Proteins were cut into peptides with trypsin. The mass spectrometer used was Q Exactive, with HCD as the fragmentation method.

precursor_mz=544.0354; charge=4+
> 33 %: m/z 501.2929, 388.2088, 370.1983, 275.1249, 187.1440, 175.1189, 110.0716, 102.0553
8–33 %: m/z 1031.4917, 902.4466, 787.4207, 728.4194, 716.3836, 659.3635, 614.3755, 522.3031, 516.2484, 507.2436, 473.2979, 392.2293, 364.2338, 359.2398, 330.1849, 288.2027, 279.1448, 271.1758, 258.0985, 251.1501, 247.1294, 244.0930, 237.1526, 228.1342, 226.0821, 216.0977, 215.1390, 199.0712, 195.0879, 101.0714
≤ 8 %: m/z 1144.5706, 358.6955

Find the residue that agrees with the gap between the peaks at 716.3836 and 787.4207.
The distance between the peaks is 71.0371, which fits the residue mass of alanine (A), 71.0371.

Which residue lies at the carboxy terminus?
The residue is arginine (R).

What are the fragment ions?
110.0716: Imm-H, 275.1249: b2, 187.1440: internal TL-CO, 370.1983: b3-H2O, 501.2929: b4, 175.1189: y1, 388.2088: b3, 102.0553: Imm-E, 1031.4917: y9, 522.3031: y4, 787.4207: y7, 215.1390: internal TL, 902.4466: y8, 716.3836: y6, 359.2398: y3, 244.0930: internal NE, 251.1501: b4 2+, 330.1849: y5 2+, 614.3755: b5, 364.2338: internal HLI, 507.2436: y9-H2O 2+, 659.3635: y5, 247.1294: a2, 226.0821: internal NE-H2O, 728.4194: b6, 216.0977: internal NE-CO, 288.2027: y2, 228.1342: internal IN, 473.2979: a4, 195.0879: internal GH, 516.2484: y9 2+, 271.1758: y2-NH3, 1144.5706: y10, 358.6955: y6 2+

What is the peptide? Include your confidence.
HHLIINEATLEDAGHYALR
Reliability: 0.99

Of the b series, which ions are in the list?
b2, b3, b4, b5 and b6.

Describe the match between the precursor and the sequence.
With a calculated m/z of 544.0342, the error comes to +2.2 ppm.

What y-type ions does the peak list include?
y1, y2, y3, y4, y5, y6, y7, y8, y9 and y10.

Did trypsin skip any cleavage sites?
No.